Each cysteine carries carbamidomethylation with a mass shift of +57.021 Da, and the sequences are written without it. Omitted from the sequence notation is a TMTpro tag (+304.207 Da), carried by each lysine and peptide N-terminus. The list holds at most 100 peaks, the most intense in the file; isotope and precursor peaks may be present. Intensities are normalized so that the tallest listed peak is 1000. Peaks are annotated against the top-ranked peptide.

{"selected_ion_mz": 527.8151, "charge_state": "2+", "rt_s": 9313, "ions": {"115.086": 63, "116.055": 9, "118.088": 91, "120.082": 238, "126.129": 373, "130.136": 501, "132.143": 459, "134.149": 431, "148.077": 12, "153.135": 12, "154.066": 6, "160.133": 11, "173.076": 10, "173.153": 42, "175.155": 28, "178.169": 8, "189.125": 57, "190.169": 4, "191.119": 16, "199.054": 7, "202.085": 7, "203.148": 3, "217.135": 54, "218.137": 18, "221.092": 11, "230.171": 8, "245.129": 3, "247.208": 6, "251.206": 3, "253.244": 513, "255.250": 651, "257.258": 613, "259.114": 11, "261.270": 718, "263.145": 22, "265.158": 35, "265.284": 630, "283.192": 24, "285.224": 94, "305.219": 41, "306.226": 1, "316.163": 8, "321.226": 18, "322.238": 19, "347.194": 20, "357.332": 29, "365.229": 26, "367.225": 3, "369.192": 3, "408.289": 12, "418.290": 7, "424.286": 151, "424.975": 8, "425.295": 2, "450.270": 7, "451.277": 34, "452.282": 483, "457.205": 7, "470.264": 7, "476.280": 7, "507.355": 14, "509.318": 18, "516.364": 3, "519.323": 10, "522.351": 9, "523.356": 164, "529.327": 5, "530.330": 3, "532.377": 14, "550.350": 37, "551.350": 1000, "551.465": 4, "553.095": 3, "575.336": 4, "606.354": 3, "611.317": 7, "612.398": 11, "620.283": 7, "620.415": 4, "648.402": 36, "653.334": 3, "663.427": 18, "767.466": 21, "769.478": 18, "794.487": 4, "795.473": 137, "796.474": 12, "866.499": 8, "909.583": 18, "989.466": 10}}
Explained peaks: 118.088 -> y1, 120.082 -> imm(F), 126.129 -> reporter, 130.136 -> reporter, 132.143 -> reporter, 134.149 -> reporter, 189.125 -> y2, 316.163 -> int(PFA), 424.286 -> a1, 452.282 -> b1, 523.356 -> a2, 551.350 -> b2, 620.415 -> a3, 648.402 -> b3, 795.473 -> b4, 796.474 -> b4 13C, 866.499 -> b5
Match: FVPFAAV (confident)
Chemical formula: C47[13C]7H80N8[15N]2O11
Explained intensity: 50%
Cleavages seen: 6 of 6
Termini: one end was not made by the enzyme

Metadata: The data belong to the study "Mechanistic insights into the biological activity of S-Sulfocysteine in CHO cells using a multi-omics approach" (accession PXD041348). Organism of origin: Cricetulus griseus. Conditions of this sample: run type: fraction series; strain: CHO-K1 GS; material: cells; extract: tryptic peptides, high pH reversed-phase fraction; fraction: fraction 4. The peptides come from proteins digested with trypsin. Spectra from timsTOF Pro.